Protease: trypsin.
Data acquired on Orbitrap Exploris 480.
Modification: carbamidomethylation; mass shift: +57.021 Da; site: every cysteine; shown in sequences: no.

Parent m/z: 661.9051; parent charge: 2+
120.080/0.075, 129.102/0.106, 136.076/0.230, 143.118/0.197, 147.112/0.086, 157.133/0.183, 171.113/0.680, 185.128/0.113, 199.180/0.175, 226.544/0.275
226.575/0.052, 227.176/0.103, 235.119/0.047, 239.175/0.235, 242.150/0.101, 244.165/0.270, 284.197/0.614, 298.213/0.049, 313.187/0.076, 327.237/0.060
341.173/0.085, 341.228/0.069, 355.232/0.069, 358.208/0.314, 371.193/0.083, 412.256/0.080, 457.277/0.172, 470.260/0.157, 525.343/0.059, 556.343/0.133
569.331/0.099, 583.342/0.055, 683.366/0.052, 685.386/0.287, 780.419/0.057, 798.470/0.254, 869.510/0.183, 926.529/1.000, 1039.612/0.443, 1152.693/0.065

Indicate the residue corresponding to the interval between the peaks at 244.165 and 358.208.
The gap equals 114.043 and corresponds to asparagine (N), which has a residue mass of 114.043.

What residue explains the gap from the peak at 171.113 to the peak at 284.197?
The gap is 113.084, which matches leucine or isoleucine (L/I), residue mass 113.084.

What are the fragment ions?
y9 926.529 | b2 171.113 | b3 284.197 | y10 1039.612 | y3 358.208 | y6 685.386 | y2 244.165 | y7 798.470 | a2 143.118 | int AI-CO 157.133 | y8 869.510 | int IL-CO 199.180 | y4 457.277 | y5 556.343 | int AI 185.128 | y1-H2O 129.102 | int IL 227.176 | int LGA 242.150 | y1 147.112 | int GAIE 371.193 | int VVN 313.187 | int AILG 355.232 | y11 1152.693 | b6 525.343 | int AIL 298.213

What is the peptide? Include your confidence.
- VAILGAIEVVNPK - 0.99

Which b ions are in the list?
b2, b3 and b6.